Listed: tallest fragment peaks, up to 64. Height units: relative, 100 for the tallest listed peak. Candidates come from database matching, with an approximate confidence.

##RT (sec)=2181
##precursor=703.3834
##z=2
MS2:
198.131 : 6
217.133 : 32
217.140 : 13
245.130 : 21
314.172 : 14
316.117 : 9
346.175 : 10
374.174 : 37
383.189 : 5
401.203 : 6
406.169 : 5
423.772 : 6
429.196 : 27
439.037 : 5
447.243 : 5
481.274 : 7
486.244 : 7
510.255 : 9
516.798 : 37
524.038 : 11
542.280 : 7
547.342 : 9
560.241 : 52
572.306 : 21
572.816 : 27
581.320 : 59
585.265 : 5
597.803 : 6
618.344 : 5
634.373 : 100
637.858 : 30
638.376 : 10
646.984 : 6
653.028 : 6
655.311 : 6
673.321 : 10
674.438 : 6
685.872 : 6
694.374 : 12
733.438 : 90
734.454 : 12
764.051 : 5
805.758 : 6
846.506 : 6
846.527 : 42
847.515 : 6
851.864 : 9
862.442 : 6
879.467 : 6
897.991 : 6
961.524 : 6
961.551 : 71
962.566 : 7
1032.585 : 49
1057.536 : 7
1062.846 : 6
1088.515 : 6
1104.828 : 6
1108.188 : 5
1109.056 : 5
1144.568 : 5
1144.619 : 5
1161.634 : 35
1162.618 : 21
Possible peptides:
#1 MLEADLVSKMLR (99%)
Modifications: none; Elemental formula: C60H108N16O18S2; Monoisotopic mass: 1404.7469 Da; Precursor error: +3.8 ppm; Matched intensity: 74%; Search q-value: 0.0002; Protein match: Tudor domain-containing protein 7 (Tdrd7, Q8K1H1); Residues: 1-12; Measured neutral mass: 1404.752 Da; Residues the ladder does not order: K9-R12
Peak annotations:
634.37 → y5
733.44 → y6
961.55 → y8
581.32 → y10++
560.24 → b5
1032.59 → y9
846.53 → y7
374.17 → b3
516.80 → y9++
1161.63 → y10
637.86 → y11++
429.20 → LEAD internal
572.82 → y10-NH3++
572.31 → y10-H2O++
245.13 → b2
314.17 → LEA internal
217.14 → a2
694.37 → precursor-H2O++
346.18 → a3
673.32 → b6
316.12 → EAD internal
547.34 → y4
481.27 → y8++
423.77 → y7++
655.31 → b6-H2O
1144.62 → y10-NH3

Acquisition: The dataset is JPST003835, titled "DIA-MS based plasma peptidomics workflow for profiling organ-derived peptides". The sample under study is from Mus musculus. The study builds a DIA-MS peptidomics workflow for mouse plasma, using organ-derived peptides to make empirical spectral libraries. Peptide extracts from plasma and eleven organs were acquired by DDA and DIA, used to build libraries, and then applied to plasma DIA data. Recorded for this sample: material: cerebellum; extract: endogenous peptide extract. The spectra come from peptides that were not subjected to protease digestion. Recorded on timsTOF HT.